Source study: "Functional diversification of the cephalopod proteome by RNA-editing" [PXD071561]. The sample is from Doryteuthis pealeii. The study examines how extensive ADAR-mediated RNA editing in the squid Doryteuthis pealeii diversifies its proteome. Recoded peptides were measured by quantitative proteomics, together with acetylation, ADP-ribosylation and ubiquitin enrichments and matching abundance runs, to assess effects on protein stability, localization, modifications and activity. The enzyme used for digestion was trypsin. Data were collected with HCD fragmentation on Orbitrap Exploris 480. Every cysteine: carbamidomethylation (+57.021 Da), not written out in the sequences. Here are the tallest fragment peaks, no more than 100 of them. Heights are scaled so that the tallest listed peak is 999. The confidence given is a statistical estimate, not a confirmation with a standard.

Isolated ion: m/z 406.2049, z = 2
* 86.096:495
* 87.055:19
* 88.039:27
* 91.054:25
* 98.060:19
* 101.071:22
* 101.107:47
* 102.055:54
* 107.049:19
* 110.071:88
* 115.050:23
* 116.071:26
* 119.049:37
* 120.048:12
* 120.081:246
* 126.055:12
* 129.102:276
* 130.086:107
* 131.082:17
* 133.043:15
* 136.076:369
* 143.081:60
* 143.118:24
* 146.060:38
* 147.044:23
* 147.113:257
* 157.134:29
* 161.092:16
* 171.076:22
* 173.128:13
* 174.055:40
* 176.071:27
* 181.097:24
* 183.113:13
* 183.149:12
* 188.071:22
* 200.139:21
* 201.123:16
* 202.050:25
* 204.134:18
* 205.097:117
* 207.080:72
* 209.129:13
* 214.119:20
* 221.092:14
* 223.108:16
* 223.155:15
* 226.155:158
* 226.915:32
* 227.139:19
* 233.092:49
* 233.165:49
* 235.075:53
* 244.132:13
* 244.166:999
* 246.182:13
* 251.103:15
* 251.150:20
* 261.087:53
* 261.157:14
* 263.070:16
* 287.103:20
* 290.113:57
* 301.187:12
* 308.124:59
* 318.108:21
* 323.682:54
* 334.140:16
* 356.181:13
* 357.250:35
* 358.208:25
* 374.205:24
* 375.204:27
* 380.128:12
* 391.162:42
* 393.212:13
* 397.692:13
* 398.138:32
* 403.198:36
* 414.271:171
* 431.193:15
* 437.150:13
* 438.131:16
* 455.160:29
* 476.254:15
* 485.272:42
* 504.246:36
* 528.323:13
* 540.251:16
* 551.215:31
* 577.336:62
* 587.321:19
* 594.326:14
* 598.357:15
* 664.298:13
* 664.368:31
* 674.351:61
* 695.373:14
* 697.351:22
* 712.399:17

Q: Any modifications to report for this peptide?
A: Yes, report oxidation on M1.

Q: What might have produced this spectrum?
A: M[+15.9949]SYGIPK
Probability: 0.99

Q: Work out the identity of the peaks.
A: 147.113 -> y1 | 244.166 -> y2 | 357.250 -> y3 | 414.271 -> y4 | 577.336 -> y5 | 664.368 -> y6 | 235.075 -> b2 | 398.138 -> b3 | 455.160 -> b4 | 129.102 -> y1-H2O | 130.086 -> y1-NH3 | 226.155 -> y2-H2O | 227.139 -> y2-NH3 | 323.682 -> y6-H2O 2+ | 171.076 -> b2-CH4SO | 334.140 -> b3-CH4SO | 380.128 -> b3-H2O | 391.162 -> b4-CH4SO | 437.150 -> b4-H2O | 504.246 -> b5-CH4SO | 120.048 -> a1 | 207.080 -> a2 | 374.205 -> parent-CH4SO 2+ | 397.692 -> parent-NH3 2+ | 221.092 -> internal YG | 223.108 -> internal SY-CO | 233.092 -> internal SY-H2O | 251.103 -> internal SY | 290.113 -> internal SYG-H2O | 308.124 -> internal SYG | 86.096 -> Imm-L/I | 101.107 -> Imm-K | 136.076 -> Imm-Y

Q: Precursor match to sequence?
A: theoretical_mz=406.2046; error=+0.8 ppm.

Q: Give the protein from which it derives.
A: Calexcitin (cex, O76764), residues 136 to 142 (shared; other genes: 2).